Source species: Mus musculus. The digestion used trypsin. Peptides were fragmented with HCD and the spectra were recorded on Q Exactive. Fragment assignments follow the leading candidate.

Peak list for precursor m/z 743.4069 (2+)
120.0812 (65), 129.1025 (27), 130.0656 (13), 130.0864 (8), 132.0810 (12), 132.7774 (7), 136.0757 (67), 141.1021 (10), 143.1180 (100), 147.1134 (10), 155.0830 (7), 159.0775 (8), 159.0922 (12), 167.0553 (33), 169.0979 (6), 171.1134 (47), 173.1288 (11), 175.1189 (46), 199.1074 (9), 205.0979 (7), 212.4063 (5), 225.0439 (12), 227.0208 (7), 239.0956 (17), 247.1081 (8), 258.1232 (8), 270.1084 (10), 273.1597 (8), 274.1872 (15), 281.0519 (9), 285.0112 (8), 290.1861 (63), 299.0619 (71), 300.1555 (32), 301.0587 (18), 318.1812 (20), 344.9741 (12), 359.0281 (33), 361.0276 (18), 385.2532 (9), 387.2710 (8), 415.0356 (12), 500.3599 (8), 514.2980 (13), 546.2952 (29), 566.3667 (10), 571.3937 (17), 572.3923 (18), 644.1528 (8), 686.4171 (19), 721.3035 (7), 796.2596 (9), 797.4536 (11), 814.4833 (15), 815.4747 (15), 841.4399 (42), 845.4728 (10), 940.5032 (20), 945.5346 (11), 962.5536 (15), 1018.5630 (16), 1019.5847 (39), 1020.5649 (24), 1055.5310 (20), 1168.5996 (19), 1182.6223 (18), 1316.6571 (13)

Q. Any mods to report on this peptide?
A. The answer is yes: carbamidomethylation on the N-terminus.

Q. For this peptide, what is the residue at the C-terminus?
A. R, arginine.

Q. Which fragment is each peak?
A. 175.1189 -> y_1, 385.2532 -> y_3, 514.2980 -> y_4, 841.4399 -> y_7, 940.5032 -> y_8, 1055.5310 -> y_9, 1168.5996 -> y_10, 171.1134 -> b_1, 318.1812 -> b_2, 546.2952 -> b_4, 143.1180 -> a_1, 290.1861 -> a_2, 120.0812 -> imm F

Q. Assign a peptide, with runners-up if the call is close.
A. [+57.0215]-LFLDVPTEEPLR
Estimated probability: 0.85
Not ruled out: none

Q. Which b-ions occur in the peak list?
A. b1, b2 and b4.

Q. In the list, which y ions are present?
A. y1, y3, y4, y7, y8, y9 and y10.

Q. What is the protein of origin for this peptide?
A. GRAM domain-containing protein 2B (Gramd2b, Q6PEM6), residues 128 to 139.

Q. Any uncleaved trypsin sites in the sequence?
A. The peptide contains none.